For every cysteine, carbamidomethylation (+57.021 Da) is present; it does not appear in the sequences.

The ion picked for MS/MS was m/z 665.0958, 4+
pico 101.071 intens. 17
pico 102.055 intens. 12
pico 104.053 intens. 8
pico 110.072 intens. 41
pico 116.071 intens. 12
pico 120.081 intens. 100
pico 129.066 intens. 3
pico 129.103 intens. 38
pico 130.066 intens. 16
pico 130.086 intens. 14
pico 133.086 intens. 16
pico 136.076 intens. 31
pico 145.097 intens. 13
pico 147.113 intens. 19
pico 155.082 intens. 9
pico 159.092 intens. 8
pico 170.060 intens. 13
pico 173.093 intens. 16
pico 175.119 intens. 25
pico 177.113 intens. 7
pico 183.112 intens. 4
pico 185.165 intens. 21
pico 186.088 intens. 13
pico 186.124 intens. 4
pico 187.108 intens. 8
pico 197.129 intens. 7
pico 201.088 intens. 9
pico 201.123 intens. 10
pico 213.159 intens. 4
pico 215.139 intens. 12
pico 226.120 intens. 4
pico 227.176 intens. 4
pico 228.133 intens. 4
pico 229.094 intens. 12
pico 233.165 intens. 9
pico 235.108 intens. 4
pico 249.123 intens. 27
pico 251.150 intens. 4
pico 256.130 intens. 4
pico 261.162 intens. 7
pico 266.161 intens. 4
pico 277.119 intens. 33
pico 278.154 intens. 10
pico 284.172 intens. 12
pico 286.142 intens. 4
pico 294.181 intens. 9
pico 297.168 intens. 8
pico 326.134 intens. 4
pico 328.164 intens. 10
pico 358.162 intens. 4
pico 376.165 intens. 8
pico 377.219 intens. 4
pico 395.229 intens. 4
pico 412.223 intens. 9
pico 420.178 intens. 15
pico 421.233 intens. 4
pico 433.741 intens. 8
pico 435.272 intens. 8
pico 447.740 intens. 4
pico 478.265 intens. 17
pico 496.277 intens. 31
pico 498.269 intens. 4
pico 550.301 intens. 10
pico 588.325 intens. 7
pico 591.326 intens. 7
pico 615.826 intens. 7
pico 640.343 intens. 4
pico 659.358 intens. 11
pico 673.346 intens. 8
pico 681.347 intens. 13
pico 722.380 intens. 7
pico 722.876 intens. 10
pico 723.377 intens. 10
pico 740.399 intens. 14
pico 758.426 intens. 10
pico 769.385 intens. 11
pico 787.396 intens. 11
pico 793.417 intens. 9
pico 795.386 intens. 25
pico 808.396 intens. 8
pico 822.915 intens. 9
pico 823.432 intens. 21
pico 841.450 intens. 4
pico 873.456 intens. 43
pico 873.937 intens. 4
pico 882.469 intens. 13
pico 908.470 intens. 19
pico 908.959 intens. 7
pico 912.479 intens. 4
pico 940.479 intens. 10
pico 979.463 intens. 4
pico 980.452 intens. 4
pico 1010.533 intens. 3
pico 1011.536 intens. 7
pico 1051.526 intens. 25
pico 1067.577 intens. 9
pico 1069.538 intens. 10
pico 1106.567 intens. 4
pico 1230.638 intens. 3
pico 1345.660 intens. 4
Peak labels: y1 147.113; y2 284.172; y5 640.343; y6 769.385; y7 882.469; y9 1067.577; y10 1230.638; y10^2 615.826; y11^2 673.346; y12^2 722.876; y13^2 787.396; y14^2 822.915; y16^2 908.959; b3 294.181; b4 395.229; b5 496.277; b7 740.399; b8 841.450; b9 912.479; y1-H2O 129.103; y1-NH3 130.086; y2-H2O 266.161; b4-H2O 377.219; b5-H2O 478.265; b8-H2O 823.432; imm E 102.055; imm H 110.072; imm F 120.081; imm Y 136.076; y12^2 isotope 723.377
Shortlist:
* PPVTTPFTATAEVDYGKLEENLHK (probable)
Modified residues: none
Formula: C120H185N29O39
Theoretical neutral mass: 2656.3384 Da
Error: +5.9 ppm
Bond coverage: 17 of 23
Protein match: 4-hydroxy-2-oxoglutarate aldolase, mitochondrial (HOGA1, Q86XE5)
Protein positions: 40-63
Organism: Homo sapiens
Precursor neutral mass: 2656.354 Da
Order not shown by the fragments: P1-V3, P6-F7, G16-K17, E20-L22

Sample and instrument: The sample was sourced from Homo sapiens. Conditions of this sample: material: kidney tissue; method: LC-MS/MS, Q Exactive HF. Tandem mass spectra were obtained by HCD.